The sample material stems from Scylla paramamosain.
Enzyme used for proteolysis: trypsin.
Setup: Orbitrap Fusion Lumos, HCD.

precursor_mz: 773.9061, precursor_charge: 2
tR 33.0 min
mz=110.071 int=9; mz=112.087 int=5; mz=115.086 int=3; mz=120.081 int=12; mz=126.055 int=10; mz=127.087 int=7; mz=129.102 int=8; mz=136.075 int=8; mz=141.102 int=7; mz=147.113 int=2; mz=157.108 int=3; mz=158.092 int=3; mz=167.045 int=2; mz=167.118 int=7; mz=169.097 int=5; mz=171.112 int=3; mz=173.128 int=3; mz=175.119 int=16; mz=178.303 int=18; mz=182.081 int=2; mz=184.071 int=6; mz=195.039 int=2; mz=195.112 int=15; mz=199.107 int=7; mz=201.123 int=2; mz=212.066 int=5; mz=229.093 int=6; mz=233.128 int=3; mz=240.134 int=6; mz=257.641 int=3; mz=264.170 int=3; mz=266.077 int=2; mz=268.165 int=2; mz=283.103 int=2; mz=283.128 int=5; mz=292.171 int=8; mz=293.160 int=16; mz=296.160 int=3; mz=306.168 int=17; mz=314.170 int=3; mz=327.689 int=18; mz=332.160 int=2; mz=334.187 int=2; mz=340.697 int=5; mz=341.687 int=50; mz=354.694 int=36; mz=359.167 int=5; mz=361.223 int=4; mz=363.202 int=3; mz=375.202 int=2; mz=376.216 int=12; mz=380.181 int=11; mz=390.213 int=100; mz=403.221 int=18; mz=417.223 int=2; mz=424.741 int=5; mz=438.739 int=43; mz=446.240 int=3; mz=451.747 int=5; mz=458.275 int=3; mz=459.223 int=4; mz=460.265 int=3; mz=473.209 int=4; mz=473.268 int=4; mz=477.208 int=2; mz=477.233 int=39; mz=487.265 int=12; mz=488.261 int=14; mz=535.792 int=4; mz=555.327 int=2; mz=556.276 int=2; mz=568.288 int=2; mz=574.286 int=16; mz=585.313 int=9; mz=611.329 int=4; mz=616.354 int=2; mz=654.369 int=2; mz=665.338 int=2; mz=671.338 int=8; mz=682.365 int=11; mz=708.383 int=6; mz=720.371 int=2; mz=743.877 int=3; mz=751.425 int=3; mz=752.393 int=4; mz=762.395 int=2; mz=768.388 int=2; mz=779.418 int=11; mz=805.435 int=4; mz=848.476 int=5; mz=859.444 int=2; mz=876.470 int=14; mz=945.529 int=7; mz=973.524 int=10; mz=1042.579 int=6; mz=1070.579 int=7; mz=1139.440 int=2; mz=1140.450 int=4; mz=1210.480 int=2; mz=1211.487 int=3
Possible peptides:
1. APYRPPPPPPPPTY [confident]
Theoretical neutral mass: 1545.7980 Da | Explained intensity: 53%
Matched peaks: y1 (182.08), y2 (283.13), y3 (380.18), y4 (477.23), y5 (574.29), y6 (671.34), y7 (768.39), b2 (169.10), b3 (332.16), b4 (488.26), b5 (585.31), b6 (682.37), b7 (779.42), b7^2+ (390.21), b8 (876.47), b8^2+ (438.74), b9 (973.52), b9^2+ (487.27), b10 (1070.58), b10^2+ (535.79), y4-H2O (459.22), y5-H2O (556.28), b5-NH3 (568.29), b6-NH3 (665.34), b7-NH3 (762.40), b8-NH3 (859.44), a2 (141.10), a4 (460.27), a6 (654.37), a7 (751.43), a8 (848.48), a9 (945.53), a10 (1042.58), int. PP-CO (167.12), int. PT-CO (171.11), int. PP (195.11), int. PT (199.11), int. PPT (296.16), int. PYR (417.22), int. PYRPP (611.33), int. PYRPPP (708.38), imm(R-NH3) (112.09), imm(Y) (136.08)